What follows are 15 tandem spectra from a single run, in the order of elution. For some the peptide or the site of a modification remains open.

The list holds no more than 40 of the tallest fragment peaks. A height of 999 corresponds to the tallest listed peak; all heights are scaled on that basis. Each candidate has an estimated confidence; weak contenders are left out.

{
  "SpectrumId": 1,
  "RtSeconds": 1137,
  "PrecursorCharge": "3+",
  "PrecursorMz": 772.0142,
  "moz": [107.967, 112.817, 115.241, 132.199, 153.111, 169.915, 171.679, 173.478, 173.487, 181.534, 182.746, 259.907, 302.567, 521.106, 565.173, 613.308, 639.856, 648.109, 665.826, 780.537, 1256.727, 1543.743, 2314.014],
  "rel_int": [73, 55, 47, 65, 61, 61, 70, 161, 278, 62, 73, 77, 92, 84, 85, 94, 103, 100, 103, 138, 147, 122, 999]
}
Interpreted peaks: no ion series assigned
Putative peptide: unassigned

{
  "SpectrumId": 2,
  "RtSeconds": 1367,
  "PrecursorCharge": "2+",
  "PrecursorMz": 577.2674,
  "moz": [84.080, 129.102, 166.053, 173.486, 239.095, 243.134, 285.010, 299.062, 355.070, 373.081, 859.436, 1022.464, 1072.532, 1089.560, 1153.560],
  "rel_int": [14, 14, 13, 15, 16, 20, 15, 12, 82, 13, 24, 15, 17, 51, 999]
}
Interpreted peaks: no ion series assigned
Putative peptide: no peptide assigned

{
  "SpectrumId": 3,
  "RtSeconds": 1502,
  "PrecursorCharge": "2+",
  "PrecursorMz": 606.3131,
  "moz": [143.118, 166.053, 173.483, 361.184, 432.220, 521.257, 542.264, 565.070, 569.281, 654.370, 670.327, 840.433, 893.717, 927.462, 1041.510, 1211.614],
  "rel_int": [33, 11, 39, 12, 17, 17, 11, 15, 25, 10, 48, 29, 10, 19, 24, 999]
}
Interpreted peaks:
| m/z | ion |
|---|---|
| 361.184 | y3 |
| 432.220 | y4 |
| 569.281 | y5 |
| 670.327 | y6 |
| 840.433 | y8 |
| 927.462 | y9 |
| 1041.510 | y10 |
| 521.257 | y10(2+) |
| 143.118 | a2 |
| 1211.614 | precursor |
Putative peptide: GINSGITHAGRE
Reliability: firm, 99%
Calculated monoisotopic mass: 1210.6054 Da; Precursor mass error: +5.1 ppm; Backbone bonds with an ion: 7 of 11; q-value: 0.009

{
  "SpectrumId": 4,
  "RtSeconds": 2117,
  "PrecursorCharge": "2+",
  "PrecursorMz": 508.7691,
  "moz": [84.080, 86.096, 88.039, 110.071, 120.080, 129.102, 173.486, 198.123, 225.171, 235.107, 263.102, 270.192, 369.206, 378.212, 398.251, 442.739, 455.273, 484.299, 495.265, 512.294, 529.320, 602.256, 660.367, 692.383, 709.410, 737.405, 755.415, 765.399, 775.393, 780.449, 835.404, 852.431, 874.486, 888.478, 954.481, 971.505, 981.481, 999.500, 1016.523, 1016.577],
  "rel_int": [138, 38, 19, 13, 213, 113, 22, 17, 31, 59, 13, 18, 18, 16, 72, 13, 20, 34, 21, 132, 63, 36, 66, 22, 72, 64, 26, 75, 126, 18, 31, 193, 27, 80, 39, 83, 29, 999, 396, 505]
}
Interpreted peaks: no ion series assigned
Putative peptide: unidentified

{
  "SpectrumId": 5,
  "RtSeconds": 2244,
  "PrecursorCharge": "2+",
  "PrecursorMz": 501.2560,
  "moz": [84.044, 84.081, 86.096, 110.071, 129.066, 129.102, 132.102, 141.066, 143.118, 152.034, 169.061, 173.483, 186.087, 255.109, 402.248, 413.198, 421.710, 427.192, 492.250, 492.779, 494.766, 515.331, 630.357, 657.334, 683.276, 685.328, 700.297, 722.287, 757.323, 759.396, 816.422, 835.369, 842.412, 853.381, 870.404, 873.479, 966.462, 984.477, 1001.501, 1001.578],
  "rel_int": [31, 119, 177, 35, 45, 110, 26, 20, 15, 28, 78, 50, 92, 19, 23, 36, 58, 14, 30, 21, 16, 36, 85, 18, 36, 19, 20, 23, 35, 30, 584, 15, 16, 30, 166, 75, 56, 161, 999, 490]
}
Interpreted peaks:
| m/z | ion |
|---|---|
| 132.102 | y1 |
| 515.331 | y4 |
| 630.357 | y5 |
| 759.396 | y6 |
| 816.422 | y7 |
| 186.087 | b2 |
| 757.323 | b7 |
| 870.404 | b8 |
| 169.061 | b2-NH3 |
| 853.381 | b8-NH3 |
| 427.192 | b8-NH3(2+) |
| 842.412 | a8 |
| 492.250 | precursor-H2O(2+) |
| 1001.501 | precursor |
| 84.044 | imm. E-H2O |
| 86.096 | imm. L/I |
Putative peptide: GQGEDRNLL
Reliability: firm, 99%
Calculated monoisotopic mass: 1000.4938 Da; Precursor mass error: +3.7 ppm; Backbone bonds with an ion: 6 of 8; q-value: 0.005

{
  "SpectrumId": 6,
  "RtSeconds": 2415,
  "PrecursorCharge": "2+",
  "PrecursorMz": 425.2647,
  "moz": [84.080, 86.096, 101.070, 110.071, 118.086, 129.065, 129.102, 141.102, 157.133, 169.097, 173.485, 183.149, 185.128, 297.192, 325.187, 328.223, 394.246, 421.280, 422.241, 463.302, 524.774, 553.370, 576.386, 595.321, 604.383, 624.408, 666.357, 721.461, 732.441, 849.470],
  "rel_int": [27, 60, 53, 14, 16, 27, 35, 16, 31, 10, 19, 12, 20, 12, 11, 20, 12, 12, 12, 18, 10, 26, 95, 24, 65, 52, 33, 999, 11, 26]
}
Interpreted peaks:
| m/z | ion |
|---|---|
| 118.086 | y1 |
| 328.223 | y3 |
| 553.370 | y5 |
| 624.408 | y6 |
| 721.461 | y7 |
| 129.065 | b2 |
| 732.441 | b8 |
| 101.070 | a2 |
| 141.102 | int(AP-CO) |
| 169.097 | int(AP) |
| 297.192 | int(PAK) |
| 394.246 | int(PAKP) |
| 604.383 | int(PAKPPL) |
| 84.080 | imm. K-NH3 |
| 86.096 | imm. L/I |
Putative peptide: GAPAKPPLV
Reliability: good, 95%
Calculated monoisotopic mass: 848.5120 Da; Precursor mass error: +3.4 ppm; Backbone bonds with an ion: 5 of 8; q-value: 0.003

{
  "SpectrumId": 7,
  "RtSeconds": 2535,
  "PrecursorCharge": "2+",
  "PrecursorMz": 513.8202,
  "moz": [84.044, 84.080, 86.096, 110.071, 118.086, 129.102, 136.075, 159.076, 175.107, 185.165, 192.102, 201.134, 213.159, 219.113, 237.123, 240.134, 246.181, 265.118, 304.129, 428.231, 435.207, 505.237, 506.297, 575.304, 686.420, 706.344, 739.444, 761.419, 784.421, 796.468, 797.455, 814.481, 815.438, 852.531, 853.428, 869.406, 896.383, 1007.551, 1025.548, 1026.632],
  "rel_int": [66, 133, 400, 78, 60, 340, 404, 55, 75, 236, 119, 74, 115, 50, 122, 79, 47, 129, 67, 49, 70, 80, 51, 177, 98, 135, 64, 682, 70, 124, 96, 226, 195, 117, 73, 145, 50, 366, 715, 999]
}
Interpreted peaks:
| m/z | ion |
|---|---|
| 118.086 | y1 |
| 175.107 | y2 |
| 686.420 | y7 |
| 814.481 | y8 |
| 213.159 | b2 |
| 739.444 | b7 |
| 852.531 | b8 |
| 797.455 | y8-NH3 |
| 185.165 | a2 |
| 1026.632 | precursor |
| 84.044 | imm. Q-NH3 |
| 84.080 | imm. K-NH3 |
| 86.096 | imm. L/I |
Putative peptide: IVQNGKVIGV
Reliability: good, 95%
Calculated monoisotopic mass: 1025.6233 Da; Precursor mass error: +2.4 ppm; Backbone bonds with an ion: 5 of 9; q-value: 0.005
Probably mixed in: GTYMGEEKL (2+, m/z 514.24): b2 159.076, y5 575.304, y6 706.344, y7 869.406, b8 896.383

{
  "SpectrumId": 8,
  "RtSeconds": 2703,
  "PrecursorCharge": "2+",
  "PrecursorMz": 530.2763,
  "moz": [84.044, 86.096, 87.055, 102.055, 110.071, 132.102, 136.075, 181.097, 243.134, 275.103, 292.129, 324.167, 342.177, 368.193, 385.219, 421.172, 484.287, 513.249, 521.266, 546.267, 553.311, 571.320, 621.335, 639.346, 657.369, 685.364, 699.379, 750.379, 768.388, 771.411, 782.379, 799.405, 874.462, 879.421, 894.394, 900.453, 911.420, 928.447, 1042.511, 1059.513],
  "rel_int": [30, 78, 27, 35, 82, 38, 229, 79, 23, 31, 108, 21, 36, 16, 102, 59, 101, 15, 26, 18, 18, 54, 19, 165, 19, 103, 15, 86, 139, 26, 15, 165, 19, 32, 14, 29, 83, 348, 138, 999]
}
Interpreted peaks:
| m/z | ion |
|---|---|
| 132.102 | y1 |
| 385.219 | b3 |
| 484.287 | b4 |
| 571.320 | b5 |
| 699.379 | b6 |
| 928.447 | b8 |
| 368.193 | b3-NH3 |
| 553.311 | b5-H2O |
| 911.420 | b8-NH3 |
| 900.453 | a8 |
| 521.266 | precursor-H2O(2+) |
| 84.044 | imm. Q-NH3 |
| 86.096 | imm. L/I |
| 87.055 | imm. N |
Putative peptide: RIDVSQNDL
Reliability: good, 95%
Calculated monoisotopic mass: 1058.5356 Da; Precursor mass error: +2.3 ppm; Backbone bonds with an ion: 5 of 8; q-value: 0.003
Probably mixed in: YQEPSLHSV (2+, m/z 530.26): b2 292.129, y3 342.177, b3 421.172, y6 639.346, y7 768.388

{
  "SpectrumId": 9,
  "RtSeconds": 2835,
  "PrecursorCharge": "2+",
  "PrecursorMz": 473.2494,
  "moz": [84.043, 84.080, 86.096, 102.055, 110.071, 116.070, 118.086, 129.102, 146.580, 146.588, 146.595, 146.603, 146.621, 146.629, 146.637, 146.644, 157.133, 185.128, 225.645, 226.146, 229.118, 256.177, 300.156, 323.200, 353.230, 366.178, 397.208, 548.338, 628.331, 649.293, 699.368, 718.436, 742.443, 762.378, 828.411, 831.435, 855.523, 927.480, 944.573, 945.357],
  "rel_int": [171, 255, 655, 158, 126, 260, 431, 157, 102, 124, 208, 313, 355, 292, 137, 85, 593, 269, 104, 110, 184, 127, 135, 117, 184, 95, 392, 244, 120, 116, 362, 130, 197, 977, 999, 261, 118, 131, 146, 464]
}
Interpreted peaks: no ion series assigned
Putative peptide: no peptide assigned
A peptide near this m/z would explain some peaks: AILDHPPSP (2+, m/z 473.75): y1 116.070, b2 185.128, y3 300.156, y4 397.208, y6 649.293, y7 762.378, b8 831.435

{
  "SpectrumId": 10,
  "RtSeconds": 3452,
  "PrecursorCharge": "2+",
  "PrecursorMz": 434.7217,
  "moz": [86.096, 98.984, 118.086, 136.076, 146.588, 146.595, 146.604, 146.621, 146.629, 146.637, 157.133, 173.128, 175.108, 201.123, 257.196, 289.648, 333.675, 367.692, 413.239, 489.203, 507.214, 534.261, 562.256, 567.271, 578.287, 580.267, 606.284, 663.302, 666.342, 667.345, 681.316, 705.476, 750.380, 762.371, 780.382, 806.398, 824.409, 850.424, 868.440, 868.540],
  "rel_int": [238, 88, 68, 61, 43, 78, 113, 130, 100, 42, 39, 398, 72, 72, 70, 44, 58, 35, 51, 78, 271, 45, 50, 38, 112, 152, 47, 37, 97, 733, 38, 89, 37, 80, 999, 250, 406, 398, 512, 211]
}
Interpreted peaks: no ion series assigned
Putative peptide: unassigned

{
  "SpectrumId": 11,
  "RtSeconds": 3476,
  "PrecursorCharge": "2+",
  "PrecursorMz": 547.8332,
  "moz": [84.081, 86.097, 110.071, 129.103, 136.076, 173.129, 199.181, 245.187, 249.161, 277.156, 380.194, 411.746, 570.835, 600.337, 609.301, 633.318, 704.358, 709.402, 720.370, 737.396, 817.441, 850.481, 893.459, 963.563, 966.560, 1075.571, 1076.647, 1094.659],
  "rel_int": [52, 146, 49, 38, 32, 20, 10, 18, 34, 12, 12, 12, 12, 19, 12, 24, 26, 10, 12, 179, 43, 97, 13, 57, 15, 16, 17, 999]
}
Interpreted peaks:
| m/z | ion |
|---|---|
| 245.187 | y2 |
| 966.560 | y8 |
| 600.337 | b5 |
| 737.396 | b6 |
| 850.481 | b7 |
| 963.563 | b8 |
| 720.370 | b6-NH3 |
| 709.402 | a6 |
| 1094.659 | precursor |
| 380.194 | int(LEH) |
| 84.081 | imm. K-NH3 |
| 86.097 | imm. L/I |
| 110.071 | imm. H |
Putative peptide: KTQLEHILL
Reliability: good, 90%
Calculated monoisotopic mass: 1093.6495 Da; Precursor mass error: +2.1 ppm; Backbone bonds with an ion: 5 of 8; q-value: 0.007

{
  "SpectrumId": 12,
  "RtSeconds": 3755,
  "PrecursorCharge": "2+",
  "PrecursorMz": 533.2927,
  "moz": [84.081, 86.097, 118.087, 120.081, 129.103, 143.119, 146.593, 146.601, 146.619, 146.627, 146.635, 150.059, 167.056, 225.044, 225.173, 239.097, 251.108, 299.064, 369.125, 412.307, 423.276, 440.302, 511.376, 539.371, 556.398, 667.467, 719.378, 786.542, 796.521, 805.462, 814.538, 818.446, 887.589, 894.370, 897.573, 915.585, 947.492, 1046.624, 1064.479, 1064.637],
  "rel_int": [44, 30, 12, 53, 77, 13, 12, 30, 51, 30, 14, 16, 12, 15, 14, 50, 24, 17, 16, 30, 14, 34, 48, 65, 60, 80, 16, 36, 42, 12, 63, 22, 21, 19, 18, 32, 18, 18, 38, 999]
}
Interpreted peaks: no ion series assigned
Putative peptide: no reliable match

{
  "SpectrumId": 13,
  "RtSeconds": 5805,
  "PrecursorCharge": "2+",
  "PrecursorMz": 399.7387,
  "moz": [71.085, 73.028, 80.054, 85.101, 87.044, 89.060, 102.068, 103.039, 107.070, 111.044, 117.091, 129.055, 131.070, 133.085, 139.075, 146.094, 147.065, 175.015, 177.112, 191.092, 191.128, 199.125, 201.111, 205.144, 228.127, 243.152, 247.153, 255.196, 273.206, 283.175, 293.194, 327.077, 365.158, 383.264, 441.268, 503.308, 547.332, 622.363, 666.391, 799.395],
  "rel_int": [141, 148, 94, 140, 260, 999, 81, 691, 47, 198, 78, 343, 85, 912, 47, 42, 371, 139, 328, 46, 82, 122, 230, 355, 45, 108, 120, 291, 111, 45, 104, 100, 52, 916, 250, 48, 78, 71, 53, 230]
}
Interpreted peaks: no ion series assigned
Putative peptide: none found

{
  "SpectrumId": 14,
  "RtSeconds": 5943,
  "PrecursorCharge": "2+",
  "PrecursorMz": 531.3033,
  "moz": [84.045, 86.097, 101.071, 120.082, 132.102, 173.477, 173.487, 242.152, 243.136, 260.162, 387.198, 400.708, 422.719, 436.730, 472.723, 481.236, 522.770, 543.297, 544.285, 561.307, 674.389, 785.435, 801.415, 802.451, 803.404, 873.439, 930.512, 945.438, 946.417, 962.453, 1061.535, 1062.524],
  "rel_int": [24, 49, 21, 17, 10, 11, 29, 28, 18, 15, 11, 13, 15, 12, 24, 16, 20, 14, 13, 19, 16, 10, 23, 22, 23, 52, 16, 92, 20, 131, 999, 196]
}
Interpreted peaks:
| m/z | ion |
|---|---|
| 132.102 | y1 |
| 260.162 | y2 |
| 242.152 | b2 |
| 561.307 | b5 |
| 674.389 | b6 |
| 802.451 | b7 |
| 930.512 | b8 |
| 243.136 | y2-NH3 |
| 543.297 | b5-H2O |
| 544.285 | b5-NH3 |
| 101.071 | a1 |
| 84.045 | imm. Q-NH3 |
| 86.097 | imm. L/I |
| 120.082 | imm. F |
Putative peptide: QLTAFLQQL
Reliability: good, 90%
Calculated monoisotopic mass: 1060.5917 Da; Precursor mass error: +0.3 ppm; Backbone bonds with an ion: 5 of 8; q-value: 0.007

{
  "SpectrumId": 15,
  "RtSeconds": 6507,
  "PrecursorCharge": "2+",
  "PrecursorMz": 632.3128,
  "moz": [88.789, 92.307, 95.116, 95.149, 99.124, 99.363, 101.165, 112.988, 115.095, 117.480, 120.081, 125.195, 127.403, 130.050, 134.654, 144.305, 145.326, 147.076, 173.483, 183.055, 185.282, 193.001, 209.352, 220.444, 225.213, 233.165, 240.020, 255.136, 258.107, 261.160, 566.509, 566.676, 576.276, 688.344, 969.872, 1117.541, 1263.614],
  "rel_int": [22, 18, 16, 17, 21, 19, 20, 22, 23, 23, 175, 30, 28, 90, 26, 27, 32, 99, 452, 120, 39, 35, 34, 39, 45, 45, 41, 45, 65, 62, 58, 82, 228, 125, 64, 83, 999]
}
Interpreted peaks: no ion series assigned
Putative peptide: not identified

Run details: Organism: Homo sapiens. Sample conditions: run type: fraction series; strain: SK-N-MC expressing HLA-A*02:01; material: cells; health: Ewing sarcoma; treatment: untreated; extract: HLA class I peptides (bb7.2 immunoprecipitation); fraction: 5. The peptides were not produced by a protease digestion step. Analysis was carried out on Orbitrap Fusion.